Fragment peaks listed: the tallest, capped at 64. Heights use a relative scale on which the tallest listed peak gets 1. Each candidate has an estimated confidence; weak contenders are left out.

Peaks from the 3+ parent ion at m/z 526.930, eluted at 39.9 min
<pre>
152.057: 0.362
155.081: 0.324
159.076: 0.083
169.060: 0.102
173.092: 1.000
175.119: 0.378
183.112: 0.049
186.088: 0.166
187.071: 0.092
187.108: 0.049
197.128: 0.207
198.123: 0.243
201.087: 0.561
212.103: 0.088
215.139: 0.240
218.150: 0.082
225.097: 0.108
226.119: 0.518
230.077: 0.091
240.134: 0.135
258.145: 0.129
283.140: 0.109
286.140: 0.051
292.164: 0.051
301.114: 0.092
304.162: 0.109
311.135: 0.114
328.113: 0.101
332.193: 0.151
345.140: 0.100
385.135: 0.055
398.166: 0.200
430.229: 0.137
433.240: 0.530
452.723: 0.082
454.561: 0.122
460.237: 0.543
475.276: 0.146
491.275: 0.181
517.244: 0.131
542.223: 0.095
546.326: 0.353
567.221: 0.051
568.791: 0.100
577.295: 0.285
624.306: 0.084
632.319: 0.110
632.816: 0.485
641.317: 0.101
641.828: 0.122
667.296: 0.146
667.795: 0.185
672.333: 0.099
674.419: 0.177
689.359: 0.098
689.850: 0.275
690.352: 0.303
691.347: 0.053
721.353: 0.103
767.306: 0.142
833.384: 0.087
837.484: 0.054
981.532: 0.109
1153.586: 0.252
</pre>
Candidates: {"AEPQGDGSYKITGQK": "99%"}
Modifications: none
Chemical formula: C67H107N19O25
Monoisotopic mass: 1577.7686 Da
Intensity explained: 64%
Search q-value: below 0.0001
Protein match: 3-methylmercaptopropionyl-CoA dehydrogenase (SPO2915, Q5LPD3)
Species: Ruegeria pomeroyi
Stretches of unproven order: A1-E2, P3-Q4, G5-D6, G7-S8, G13-K15
Identified fragments:
<pre>
152.057: 0.362 [n/a]
155.081: 0.324 [n/a]
159.076: 0.083 [int(TG)]
169.060: 0.102 [n/a]
173.092: 1.000 [a2]
175.119: 0.378 [n/a]
183.112: 0.049 [n/a]
186.088: 0.166 [int(QG)]
187.071: 0.092 [n/a]
187.108: 0.049 [n/a]
197.128: 0.207 [int(IT-H2O)]
198.123: 0.243 [int(PQ-CO)]
201.087: 0.561 [b2]
212.103: 0.088 [n/a]
215.139: 0.240 [int(IT)]
218.150: 0.082 [n/a]
225.097: 0.108 [n/a]
226.119: 0.518 [int(PQ)]
230.077: 0.091 [int(GDG)]
240.134: 0.135 [n/a]
258.145: 0.129 [y2-NH3]
283.140: 0.109 [int(PQG)]
286.140: 0.051 [n/a]
292.164: 0.051 [int(YK)]
301.114: 0.092 [int(QGD)]
304.162: 0.109 [n/a]
311.135: 0.114 [n/a]
328.113: 0.101 [n/a]
332.193: 0.151 [y3]
345.140: 0.100 [n/a]
385.135: 0.055 [n/a]
398.166: 0.200 [int(PQGD)]
430.229: 0.137 [n/a]
433.240: 0.530 [y4]
452.723: 0.082 [n/a]
454.561: 0.122 [n/a]
460.237: 0.543 [y13+++]
475.276: 0.146 [n/a]
491.275: 0.181 [y9++]
517.244: 0.131 [n/a]
542.223: 0.095 [int(PQGDGS)]
546.326: 0.353 [y5]
567.221: 0.051 [n/a]
568.791: 0.100 [n/a]
577.295: 0.285 [y11++]
624.306: 0.084 [n/a]
632.319: 0.110 [y12-H2O++]
632.816: 0.485 [y12-NH3++]
641.317: 0.101 [n/a]
641.828: 0.122 [n/a]
667.296: 0.146 [n/a]
667.795: 0.185 [n/a]
672.333: 0.099 [n/a]
674.419: 0.177 [y6]
689.359: 0.098 [n/a]
689.850: 0.275 [y13++]
690.352: 0.303 [y13++ M+1]
691.347: 0.053 [n/a]
721.353: 0.103 [n/a]
767.306: 0.142 [n/a]
833.384: 0.087 [n/a]
837.484: 0.054 [y7]
981.532: 0.109 [y9]
1153.586: 0.252 [y11]
</pre>

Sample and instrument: The study covers Alteromonas macleodii and Ruegeria pomeroyi DSS-3. Sample conditions: strain: DSS-3; material: cells; medium: glucose + acetate. The sample was digested using trypsin. Acquisition was done on Orbitrap Fusion.